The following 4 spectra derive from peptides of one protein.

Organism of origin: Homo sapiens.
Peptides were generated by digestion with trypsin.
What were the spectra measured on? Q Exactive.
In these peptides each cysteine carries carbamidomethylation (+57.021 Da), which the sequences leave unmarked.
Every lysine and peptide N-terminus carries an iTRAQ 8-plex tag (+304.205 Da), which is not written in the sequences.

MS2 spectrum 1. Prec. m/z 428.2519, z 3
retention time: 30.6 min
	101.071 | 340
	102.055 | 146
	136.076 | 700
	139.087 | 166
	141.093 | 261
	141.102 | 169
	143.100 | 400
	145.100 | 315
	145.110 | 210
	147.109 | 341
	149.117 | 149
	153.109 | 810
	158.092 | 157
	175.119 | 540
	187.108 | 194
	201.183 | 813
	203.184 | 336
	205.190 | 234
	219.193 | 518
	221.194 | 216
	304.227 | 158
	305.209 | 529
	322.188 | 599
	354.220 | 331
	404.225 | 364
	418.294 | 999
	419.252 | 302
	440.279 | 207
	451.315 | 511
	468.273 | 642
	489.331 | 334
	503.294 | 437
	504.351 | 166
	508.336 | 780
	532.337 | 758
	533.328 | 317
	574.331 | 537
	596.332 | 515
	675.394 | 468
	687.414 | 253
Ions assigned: 136.076 is Imm-Y; 468.273 is b1; 175.119 is y1; 574.331 is y5; 596.332 is b2; 503.294 is y4; 404.225 is y3; 101.071 is Imm-Q; 687.414 is y6; 440.279 is a1; 158.092 is y1-17
Peptide matches:
1. YQLAVTQR (0.99)

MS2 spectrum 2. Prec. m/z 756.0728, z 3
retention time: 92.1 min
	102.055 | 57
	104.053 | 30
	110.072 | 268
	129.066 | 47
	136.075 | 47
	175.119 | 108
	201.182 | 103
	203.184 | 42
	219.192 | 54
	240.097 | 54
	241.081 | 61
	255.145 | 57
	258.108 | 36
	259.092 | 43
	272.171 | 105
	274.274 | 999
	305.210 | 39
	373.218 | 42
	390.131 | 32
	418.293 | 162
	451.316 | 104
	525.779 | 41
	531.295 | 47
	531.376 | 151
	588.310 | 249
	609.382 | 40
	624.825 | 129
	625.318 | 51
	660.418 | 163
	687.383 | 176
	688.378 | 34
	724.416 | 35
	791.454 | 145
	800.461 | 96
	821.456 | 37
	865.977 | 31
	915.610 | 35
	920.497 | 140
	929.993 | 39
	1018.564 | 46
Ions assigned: 588.310 is y6; 687.383 is y7; 660.418 is b3; 418.293 is b1; 531.376 is b2; 791.454 is b4; 920.497 is b5; 175.119 is y1; 272.171 is y2; 800.461 is y8; 241.081 is int EE-18; 102.055 is Imm-E; 255.145 is y2-17; 240.097 is int EQ-18; 531.295 is y5; 1018.564 is y10; 259.092 is int EE; 373.218 is y3; 305.210 is intact tag; 258.108 is int EQ; 390.131 is int EME; 104.053 is Imm-M
Peptide matches:
1. LLEMEEQAAFLVGSATPR (0.99)

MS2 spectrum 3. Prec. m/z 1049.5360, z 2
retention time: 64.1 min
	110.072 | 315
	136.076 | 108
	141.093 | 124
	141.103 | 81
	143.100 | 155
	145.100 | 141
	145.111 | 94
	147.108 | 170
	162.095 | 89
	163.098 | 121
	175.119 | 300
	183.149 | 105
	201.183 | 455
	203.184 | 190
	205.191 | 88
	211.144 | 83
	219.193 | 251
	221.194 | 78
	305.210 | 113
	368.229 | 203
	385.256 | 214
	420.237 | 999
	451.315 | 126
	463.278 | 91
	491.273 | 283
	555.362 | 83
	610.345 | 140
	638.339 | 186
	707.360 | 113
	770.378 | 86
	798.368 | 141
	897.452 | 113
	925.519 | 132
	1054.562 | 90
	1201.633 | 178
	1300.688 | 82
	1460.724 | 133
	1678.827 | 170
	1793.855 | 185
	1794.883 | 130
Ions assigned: 420.237 is b1; 175.119 is y1; 491.273 is b2; 385.256 is y3; 368.229 is y3-17; 638.339 is b3; 1793.855 is b13-17; 1201.633 is y10; 1678.827 is y14; 798.368 is b4; 610.345 is a3; 1460.724 is y12; 925.519 is y8; 897.452 is b5; 305.210 is intact tag; 183.149 is int LP-28; 463.278 is a2; 1054.562 is y9; 770.378 is a4; 211.144 is int LP; 555.362 is y5; 1300.688 is y11
Peptide matches:
1. DAFCVFEQNQGLPLR (0.99)

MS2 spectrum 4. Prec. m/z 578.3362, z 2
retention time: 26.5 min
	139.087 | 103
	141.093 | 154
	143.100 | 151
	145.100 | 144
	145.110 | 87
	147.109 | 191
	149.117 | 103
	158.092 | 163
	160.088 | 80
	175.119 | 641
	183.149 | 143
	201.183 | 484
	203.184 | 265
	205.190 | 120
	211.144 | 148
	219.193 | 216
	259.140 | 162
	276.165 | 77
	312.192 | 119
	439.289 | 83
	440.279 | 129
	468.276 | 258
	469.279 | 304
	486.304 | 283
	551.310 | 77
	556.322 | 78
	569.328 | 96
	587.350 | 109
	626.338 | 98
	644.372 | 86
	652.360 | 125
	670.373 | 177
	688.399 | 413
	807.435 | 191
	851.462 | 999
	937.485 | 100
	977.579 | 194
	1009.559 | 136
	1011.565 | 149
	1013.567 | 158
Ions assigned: 175.119 is y1; 688.399 is y6; 469.279 is y4-17; 486.304 is y4; 468.276 is b1; 670.373 is b3; 158.092 is y1-17; 259.140 is y2-17; 440.279 is a1; 652.360 is b3-18; 312.192 is int TPL; 587.350 is y5; 569.328 is b2; 551.310 is b2-18; 276.165 is y2
Peptide matches:
1. YTTPLTR (0.99)

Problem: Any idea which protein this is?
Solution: Amine oxidase [copper-containing] 3 (AOC3, Q16853).

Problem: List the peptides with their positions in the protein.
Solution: YTTPLTR (394-400), DAFCVFEQNQGLPLR (427-441), LLEMEEQAAFLVGSATPR (568-585), YQLAVTQR (630-637).

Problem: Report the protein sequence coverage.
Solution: 48 of 763 residues (6%).